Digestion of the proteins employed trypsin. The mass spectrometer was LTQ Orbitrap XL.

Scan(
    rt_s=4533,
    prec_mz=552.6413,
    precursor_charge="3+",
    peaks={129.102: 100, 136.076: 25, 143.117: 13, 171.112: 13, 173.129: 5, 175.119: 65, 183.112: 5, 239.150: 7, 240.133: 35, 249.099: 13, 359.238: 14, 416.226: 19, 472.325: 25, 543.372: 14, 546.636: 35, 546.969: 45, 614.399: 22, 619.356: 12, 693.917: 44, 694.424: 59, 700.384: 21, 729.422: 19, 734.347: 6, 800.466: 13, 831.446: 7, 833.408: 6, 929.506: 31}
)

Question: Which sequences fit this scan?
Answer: QKAAEKAEADAALIAR [almost certain]

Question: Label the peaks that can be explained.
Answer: 175.119 [y1]; 546.969 [prec-NH3³⁺]; 546.636 [prec-H2O³⁺]; 240.133 [b2-NH3]; 929.506 [y9]; 472.325 [y4]; 614.399 [y6]; 700.384 [y14²⁺]; 729.422 [y7]; 359.238 [y3]; 800.466 [y8]; 239.150 [b2-H2O]

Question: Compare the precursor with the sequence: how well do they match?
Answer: The computed m/z is 552.6407; the error is therefore +1.1 ppm.

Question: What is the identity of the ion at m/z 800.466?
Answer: m/z 800.466 represents y8, namely the last 8 residues (ADAALIAR), charge 1+.